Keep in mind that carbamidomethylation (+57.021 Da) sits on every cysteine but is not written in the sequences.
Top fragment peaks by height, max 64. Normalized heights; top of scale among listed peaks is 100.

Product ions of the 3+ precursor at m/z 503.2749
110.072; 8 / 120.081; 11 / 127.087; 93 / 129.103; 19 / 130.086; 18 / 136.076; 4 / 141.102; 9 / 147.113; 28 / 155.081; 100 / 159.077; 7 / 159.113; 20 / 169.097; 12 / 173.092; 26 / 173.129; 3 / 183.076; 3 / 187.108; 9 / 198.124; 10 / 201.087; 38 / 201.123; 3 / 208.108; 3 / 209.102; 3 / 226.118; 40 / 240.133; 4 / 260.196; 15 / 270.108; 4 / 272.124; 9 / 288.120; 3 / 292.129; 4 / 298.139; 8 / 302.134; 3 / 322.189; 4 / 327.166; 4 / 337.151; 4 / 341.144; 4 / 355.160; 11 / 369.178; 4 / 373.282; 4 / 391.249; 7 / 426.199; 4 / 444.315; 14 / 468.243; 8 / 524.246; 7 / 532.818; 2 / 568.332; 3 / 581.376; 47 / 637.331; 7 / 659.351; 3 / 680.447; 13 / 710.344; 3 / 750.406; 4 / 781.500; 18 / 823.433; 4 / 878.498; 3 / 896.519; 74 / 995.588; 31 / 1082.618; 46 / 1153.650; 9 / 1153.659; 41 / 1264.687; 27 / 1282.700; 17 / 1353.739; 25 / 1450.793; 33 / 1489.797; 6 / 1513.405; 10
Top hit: GPAEASVDTVHAILK
Posterior probability: 0.99
Modifications: none; Molecular formula: C66H110N18O22; Theoretical neutral mass: 1506.8042 Da; Share of listed intensity explained: 91%; Backbone bonds with an ion: 14 of 14; From protein: Phragmoplastin DRP1A (DRP1A, P42697); Protein positions: 420-434
Ions assigned: 147.113 -> y1 | 260.196 -> y2 | 373.282 -> y3 | 444.315 -> y4 | 581.376 -> y5 | 680.447 -> y6 | 781.500 -> y7 | 391.249 -> y7^2+ | 896.519 -> y8 | 995.588 -> y9 | 1082.618 -> y10 | 1153.659 -> y11 | 1282.700 -> y12 | 1353.739 -> y13 | 1450.793 -> y14 | 155.081 -> b2 | 226.118 -> b3 | 355.160 -> b4 | 426.199 -> b5 | 129.103 -> y1-H2O | 130.086 -> y1-NH3 | 568.332 -> y11-H2O^2+ | 1264.687 -> y12-H2O | 208.108 -> b3-H2O | 337.151 -> b4-H2O | 127.087 -> a2 | 198.124 -> a3 | 327.166 -> a4 | 141.102 -> int(PA-CO) | 159.077 -> int(AS) | 159.113 -> int(SV-CO) | 169.097 -> int(PA) | 173.092 -> int(AE-CO) | 173.129 -> int(TV-CO) | 183.076 -> int(AE-H2O) | 187.108 -> int(SV) | 201.087 -> int(AE) | 201.123 -> int(TV) | 209.102 -> int(HA) | 270.108 -> int(EAS-H2O) | 272.124 -> int(AEA) | 288.120 -> int(EAS) | 298.139 -> int(PAE) | 302.134 -> int(SVD) | 322.189 -> int(HAI) | 369.178 -> int(PAEA) | 110.072 -> imm(H)

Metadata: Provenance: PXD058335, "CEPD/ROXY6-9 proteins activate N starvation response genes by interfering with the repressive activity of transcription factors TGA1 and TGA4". The biological material was derived from Arabidopsis thaliana. Conditions of this sample: strain: Col-0; material: root; treatment: biotin 150 µM, 1 h; extract: streptavidin pull-down of biotinylated proteins. enzyme=trypsin. Spectra were acquired on Q Exactive HF. Peaks come from MaxQuant's processed lists, in which most multiply charged fragments are given as 1+.